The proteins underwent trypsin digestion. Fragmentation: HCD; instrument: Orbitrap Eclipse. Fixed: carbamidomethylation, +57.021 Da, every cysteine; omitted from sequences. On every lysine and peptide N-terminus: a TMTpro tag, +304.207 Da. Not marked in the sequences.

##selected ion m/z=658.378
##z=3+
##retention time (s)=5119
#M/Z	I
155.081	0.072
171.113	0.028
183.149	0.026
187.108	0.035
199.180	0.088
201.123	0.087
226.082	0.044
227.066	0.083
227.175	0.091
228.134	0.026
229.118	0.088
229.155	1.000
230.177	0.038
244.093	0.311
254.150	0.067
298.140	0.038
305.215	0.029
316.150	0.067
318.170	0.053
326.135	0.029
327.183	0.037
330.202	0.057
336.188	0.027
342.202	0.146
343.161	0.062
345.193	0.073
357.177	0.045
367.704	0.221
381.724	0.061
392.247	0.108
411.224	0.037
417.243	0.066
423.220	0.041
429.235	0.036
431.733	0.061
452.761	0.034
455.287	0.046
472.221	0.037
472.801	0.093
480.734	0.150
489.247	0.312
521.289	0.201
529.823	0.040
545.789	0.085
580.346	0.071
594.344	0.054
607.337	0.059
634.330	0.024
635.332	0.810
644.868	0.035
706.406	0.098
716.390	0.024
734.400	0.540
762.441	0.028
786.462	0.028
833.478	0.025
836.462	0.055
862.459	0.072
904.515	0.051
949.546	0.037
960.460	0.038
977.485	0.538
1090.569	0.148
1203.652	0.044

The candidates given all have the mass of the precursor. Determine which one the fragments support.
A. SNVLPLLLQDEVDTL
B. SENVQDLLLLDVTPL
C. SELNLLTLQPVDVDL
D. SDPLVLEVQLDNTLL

Choice B (SENVQDLLLLDVTPL).

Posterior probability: 0.99
Identified fragments:
- int(LL-CO), 199.180
- int(VT), 201.123
- int(EN-H2O), 226.082
- int(LL), 227.175
- int(VQ), 228.134
- int(DL), 229.118
- y2, 229.155
- int(EN), 244.093
- int(DVT-H2O), 298.140
- cleaved tag, 305.215
- int(DVT), 316.150
- y3, 330.202
- int(DLL), 342.202
- int(ENV), 343.161
- int(QDL), 357.177
- b1, 392.247
- int(LDVT), 429.235
- int(DLLL), 455.287
- b2, 521.289
- a3, 607.337
- b3, 635.332
- a4, 706.406
- b4-H2O, 716.390
- b4, 734.400
- b5, 862.459
- b6-NH3, 960.460
- b6, 977.485
- b7, 1090.569
- b8, 1203.652